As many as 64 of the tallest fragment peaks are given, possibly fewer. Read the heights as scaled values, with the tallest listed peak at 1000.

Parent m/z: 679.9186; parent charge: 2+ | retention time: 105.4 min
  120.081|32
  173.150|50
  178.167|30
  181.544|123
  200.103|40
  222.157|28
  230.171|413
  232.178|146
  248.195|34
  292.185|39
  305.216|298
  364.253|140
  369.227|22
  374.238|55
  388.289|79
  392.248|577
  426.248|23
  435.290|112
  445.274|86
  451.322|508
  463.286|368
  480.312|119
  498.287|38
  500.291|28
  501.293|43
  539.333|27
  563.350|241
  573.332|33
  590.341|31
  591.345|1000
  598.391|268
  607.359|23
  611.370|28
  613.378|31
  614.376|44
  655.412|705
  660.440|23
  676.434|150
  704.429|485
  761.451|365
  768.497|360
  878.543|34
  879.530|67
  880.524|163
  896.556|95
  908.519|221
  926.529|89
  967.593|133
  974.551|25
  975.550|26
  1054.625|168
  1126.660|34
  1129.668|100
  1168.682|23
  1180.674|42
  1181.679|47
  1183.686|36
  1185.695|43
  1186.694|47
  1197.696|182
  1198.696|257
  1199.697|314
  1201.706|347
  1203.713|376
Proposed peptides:
#1 (+304.21)-SAQLGFK(+304.21) (almost certain, 99%)
Elemental formula: C50[13C]14H105N11[15N]4O16
Monoisotopic mass: 1357.8215 Da
Matched intensity: 64%
Bond coverage: 6 of 6
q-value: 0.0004
Protein: Dihydrolipoyl dehydrogenase, mitochondrial (Dld, O08749)
Residues: 60-66
Observed mass: 1357.823 Da
Peak labels: 120.081: immonium F, 200.103: internal AQ, 305.216: intact tag, 364.253: a1, 392.248: b1, 435.290: a2, 445.274: b2-H2O, 451.322: y1, 463.286: b2, 563.350: a3, 573.332: b3-H2O, 591.345: b3, 598.391: y2, 655.412: y3, 676.434: a4, 704.429: b4, 761.451: b5, 768.497: y4, 879.530: y5-NH3, 880.524: a6, 896.556: y5, 908.519: b6, 967.593: y6

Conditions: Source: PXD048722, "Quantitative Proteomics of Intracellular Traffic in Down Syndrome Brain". Taxonomy: Mus musculus. Protease used: trypsin. The mass spectrometer used for acquisition was Orbitrap Fusion.